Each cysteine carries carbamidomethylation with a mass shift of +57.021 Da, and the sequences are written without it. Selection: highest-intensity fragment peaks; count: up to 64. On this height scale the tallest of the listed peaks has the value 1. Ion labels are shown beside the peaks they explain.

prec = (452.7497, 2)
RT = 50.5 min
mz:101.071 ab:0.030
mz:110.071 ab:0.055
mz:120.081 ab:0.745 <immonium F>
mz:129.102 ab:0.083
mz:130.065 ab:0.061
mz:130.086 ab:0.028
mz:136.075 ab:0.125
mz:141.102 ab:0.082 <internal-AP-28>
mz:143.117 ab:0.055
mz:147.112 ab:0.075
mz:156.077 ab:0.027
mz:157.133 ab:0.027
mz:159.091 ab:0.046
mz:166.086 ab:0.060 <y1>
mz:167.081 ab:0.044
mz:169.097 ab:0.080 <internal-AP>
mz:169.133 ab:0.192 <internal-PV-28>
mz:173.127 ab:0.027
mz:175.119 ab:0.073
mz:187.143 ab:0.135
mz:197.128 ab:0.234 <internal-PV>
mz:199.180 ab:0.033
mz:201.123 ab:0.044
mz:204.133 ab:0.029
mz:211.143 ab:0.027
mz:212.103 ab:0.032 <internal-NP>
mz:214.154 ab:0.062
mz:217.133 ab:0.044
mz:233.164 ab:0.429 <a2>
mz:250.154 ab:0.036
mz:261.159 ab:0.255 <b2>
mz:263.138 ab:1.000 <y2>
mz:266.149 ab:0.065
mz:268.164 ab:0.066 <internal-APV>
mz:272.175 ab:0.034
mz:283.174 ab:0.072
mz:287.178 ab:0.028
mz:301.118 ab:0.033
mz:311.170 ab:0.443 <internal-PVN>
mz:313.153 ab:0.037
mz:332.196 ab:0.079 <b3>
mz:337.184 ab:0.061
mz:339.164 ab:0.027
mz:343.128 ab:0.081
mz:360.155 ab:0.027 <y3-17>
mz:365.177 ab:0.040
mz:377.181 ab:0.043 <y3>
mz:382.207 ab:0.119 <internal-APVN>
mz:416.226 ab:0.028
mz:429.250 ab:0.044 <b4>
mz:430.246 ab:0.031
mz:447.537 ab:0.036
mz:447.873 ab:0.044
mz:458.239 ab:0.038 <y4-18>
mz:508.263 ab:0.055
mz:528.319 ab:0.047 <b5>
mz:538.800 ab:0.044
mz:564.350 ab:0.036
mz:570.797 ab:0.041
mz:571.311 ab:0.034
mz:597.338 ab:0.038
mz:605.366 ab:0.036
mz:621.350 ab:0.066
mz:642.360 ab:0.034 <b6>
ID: FLAPVNPF (confident, 99%)
Formula: C46H65N9O10 | Mass error: -0.7 ppm | Share of listed intensity explained: 65% | Bond coverage: 6 of 7 | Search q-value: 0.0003 | Neutral mass: 903.485 Da | Peptide ends: one end was not made by the enzyme | Residues the ladder does not order: F1-L2

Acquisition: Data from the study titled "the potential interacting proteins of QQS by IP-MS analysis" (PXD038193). The biological source of the sample is Arabidopsis thaliana. The sample: material: anthers; time: flower stage 12-15; genotype: wild type; extract: anti-FLAG immunoprecipitation. The protein sample was treated with trypsin for digestion. Mass spectrometer LTQ, fragmentation HCD.